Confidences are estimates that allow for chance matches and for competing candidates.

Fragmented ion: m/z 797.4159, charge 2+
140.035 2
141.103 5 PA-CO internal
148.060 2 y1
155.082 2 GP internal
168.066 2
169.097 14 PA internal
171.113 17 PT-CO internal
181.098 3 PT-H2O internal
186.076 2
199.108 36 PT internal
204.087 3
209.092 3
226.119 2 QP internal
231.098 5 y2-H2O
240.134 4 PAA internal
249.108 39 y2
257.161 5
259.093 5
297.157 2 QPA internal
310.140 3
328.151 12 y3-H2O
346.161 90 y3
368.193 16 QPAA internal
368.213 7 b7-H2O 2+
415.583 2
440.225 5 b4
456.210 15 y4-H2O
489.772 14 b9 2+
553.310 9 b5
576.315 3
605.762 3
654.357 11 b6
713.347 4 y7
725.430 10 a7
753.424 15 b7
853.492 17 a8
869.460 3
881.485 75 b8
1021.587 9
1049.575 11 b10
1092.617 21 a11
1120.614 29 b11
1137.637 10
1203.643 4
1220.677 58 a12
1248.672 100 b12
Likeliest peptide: RGPEITVQPAAQPTE [0.99]
Mods: none | Elemental formula: C68H112N20O24 | Theoretical neutral mass: 1592.8158 Da | Mass error: +0.9 ppm | Share of listed intensity explained: 92% | Protein's organism: Mus musculus | Observed mass: 1592.817 Da | Residues whose order the peaks leave open: R1-E4

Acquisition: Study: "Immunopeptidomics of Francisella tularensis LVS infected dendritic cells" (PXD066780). The peptides went into the measurement without being digested by a protease. MS instrument: Q Exactive.